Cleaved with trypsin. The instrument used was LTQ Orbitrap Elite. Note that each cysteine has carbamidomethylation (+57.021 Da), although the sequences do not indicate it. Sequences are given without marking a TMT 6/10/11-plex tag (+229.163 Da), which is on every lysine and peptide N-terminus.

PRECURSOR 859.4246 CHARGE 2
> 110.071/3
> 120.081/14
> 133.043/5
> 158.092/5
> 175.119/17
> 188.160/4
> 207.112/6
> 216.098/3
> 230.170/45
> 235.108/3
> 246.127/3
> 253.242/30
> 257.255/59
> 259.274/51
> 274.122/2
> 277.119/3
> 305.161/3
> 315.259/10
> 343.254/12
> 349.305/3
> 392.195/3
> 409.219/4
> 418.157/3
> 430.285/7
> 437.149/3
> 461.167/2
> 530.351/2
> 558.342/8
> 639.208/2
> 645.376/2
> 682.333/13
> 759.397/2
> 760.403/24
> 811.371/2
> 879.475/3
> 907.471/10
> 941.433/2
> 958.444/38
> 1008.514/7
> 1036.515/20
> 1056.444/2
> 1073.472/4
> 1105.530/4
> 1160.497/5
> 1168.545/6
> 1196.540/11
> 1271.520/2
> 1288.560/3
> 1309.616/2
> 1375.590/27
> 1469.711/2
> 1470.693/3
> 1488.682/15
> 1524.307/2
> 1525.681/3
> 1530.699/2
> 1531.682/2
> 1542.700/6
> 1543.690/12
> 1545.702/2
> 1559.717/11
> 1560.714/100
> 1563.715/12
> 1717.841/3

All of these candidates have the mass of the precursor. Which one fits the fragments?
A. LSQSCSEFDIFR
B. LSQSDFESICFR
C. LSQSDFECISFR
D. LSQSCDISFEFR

C
Matched b and y ion counts: 10 for A, 15 for B, 18 for C and 9 for D.

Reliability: 0.99
Peak assignments: 175.119 -> y1+ | 409.219 -> y3+ | 682.333 -> y5+ | 811.371 -> y6+ | 958.444 -> y7+ | 1073.472 -> y8+ | 1160.497 -> y9+ | 1288.560 -> y10+ | 1375.590 -> y11+ | 343.254 -> b1+ | 430.285 -> b2+ | 558.342 -> b3+ | 645.376 -> b4+ | 760.403 -> b5+ | 907.471 -> b6+ | 1036.515 -> b7+ | 1196.540 -> b8+ | 1309.616 -> b9+ | 158.092 -> y1-NH3+ | 305.161 -> y2-NH3+ | 392.195 -> y3-NH3+ | 1056.444 -> y8-NH3+ | 315.259 -> a1+ | 530.351 -> a3+ | 879.475 -> a6+ | 1008.514 -> a7+ | 1168.545 -> a8+ | 1717.841 -> precursor+ | 418.157 -> internal-SQSD | 437.149 -> internal-FEC | 120.081 -> imm. F | 133.043 -> imm. C(cam) | 230.170 -> cleaved tag